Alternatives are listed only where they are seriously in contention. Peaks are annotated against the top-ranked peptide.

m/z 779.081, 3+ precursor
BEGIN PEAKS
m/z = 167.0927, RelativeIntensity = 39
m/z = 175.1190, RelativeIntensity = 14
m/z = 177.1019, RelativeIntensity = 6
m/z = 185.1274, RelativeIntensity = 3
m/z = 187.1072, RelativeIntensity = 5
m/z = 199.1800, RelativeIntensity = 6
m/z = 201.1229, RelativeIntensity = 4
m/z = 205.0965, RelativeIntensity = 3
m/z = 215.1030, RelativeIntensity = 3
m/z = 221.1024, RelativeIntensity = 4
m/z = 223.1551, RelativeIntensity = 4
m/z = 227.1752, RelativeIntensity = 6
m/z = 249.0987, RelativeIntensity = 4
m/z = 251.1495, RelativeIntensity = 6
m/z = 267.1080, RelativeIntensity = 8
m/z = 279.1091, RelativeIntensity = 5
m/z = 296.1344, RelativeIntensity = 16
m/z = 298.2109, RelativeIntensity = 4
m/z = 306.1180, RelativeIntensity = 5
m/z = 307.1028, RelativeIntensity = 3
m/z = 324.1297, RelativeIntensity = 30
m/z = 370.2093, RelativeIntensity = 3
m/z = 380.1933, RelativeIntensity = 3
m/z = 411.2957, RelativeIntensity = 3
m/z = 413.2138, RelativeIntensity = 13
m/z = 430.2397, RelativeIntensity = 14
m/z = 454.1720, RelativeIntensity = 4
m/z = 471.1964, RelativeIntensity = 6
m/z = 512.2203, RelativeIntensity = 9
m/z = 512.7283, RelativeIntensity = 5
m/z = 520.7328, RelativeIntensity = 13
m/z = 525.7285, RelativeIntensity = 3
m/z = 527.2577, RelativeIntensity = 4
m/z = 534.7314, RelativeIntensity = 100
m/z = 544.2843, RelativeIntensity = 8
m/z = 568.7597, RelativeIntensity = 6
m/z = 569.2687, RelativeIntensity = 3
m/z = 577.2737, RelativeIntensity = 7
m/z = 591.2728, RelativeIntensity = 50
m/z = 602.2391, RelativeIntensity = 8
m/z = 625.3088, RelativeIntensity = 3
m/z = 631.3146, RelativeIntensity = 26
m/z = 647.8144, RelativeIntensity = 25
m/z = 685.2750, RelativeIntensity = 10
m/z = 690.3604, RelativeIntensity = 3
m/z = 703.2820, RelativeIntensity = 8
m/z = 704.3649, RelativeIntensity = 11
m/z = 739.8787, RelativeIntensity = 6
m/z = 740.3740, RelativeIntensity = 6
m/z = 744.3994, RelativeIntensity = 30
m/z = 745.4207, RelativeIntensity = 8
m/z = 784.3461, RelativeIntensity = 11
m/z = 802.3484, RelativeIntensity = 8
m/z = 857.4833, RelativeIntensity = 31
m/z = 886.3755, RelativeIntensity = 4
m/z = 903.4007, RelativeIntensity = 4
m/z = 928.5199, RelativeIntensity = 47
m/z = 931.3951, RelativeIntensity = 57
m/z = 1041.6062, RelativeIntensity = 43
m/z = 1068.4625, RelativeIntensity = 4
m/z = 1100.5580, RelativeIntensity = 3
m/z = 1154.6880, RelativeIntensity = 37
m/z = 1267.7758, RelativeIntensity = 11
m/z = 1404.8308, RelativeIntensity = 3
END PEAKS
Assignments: y1 (175.1190), y4 (430.2397), y5 (544.2843), y6 (631.3146), y7 (744.3994), y8 (857.4833), y9 (928.5199), y10 (1041.6062), y11 (1154.6880), y12 (1267.7758), y13 (1404.8308), b2 (324.1297), b3 (471.1964), b4 (602.2391), b5 (703.2820), b6 (802.3484), b7 (931.3951), b8 (1068.4625), b8 2+ (534.7314), b9 2+ (591.2728), b10 2+ (647.8144), b11 2+ (704.3649), b12 2+ (739.8787), y4-NH3 (413.2138), y5-NH3 (527.2577), b2-H2O (306.1180), b5-H2O (685.2750), b6-H2O (784.3461), b8-H2O 2+ (525.7285), a1 (167.0927), a2 (296.1344), a7 (903.4007), internal-LA (185.1274), internal-LL-CO (199.1800), internal-TV (201.1229), internal-HL-CO (223.1551), internal-LL (227.1752), internal-EH-H2O (249.0987), internal-HL (251.1495), internal-EH (267.1080), internal-LLA (298.2109), internal-EHL (380.1933), internal-LLLA (411.2957), b12 2+ M+1 (740.3740)
Best hit: (cam)-HEFMTVEHLLLALLSNPSAR
Match confidence: 50%
Alternatives: H(cam)EFMTVEHLLLALLSNPSAR, probability 20%
Neutral mass: 2334.221 Da

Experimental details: Species sampled: Escherichia coli. Digestion enzyme: trypsin. Acquisition: HCD on Q Exactive.